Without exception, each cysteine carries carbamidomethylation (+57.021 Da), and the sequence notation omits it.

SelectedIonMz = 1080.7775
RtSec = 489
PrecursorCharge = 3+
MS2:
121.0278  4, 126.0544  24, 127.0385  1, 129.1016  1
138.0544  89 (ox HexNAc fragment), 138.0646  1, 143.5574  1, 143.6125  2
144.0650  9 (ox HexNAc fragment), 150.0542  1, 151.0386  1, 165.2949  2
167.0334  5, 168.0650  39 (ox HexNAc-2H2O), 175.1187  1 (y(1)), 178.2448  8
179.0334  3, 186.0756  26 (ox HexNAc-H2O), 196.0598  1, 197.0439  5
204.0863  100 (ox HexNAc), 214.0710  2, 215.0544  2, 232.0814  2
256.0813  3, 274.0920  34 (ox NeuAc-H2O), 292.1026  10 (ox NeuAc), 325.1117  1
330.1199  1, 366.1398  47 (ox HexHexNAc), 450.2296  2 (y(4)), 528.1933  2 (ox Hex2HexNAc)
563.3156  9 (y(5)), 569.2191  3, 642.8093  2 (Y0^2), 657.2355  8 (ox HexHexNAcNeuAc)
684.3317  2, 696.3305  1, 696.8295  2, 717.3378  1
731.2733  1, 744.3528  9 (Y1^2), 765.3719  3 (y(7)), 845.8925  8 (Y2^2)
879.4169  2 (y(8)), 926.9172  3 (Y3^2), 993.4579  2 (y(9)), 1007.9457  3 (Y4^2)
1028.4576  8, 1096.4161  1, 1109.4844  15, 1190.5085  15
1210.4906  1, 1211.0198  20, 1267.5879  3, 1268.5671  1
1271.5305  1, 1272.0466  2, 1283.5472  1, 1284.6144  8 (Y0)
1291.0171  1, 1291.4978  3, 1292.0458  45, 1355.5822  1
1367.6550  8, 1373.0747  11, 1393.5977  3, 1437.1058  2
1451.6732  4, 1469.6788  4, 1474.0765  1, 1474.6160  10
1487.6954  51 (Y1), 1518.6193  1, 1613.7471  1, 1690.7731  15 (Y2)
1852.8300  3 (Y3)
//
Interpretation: YKN[Glycan:HexNAc5Hex4NeuAc1]NSDISSTR as its M+1 isotope
Confidence: 90%
PTMs: an N-glycan of composition HexNAc5Hex4NeuAc1 on N3
Elemental formula: C127H207N23O74
Monoisotopic mass: 3238.3142 Da
Bonds covered: 6 of 10
Organism: Homo sapiens
Precursor neutral mass: 3239.311 Da (M+1 peak)

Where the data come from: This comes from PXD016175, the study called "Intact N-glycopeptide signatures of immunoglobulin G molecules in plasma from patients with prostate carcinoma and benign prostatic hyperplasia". This sample is of Homo sapiens origin. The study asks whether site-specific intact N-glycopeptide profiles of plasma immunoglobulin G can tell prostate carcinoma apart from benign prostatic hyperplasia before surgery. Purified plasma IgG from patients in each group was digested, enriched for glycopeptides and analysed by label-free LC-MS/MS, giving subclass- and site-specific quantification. Recorded for this sample: material: blood plasma, purified IgG; clinical group: benign prostatic hyperplasia; extract: HILIC N-glycopeptide enrichment. Protease: trypsin. The instrument was Orbitrap Fusion Lumos, and the fragmentation method was HCD.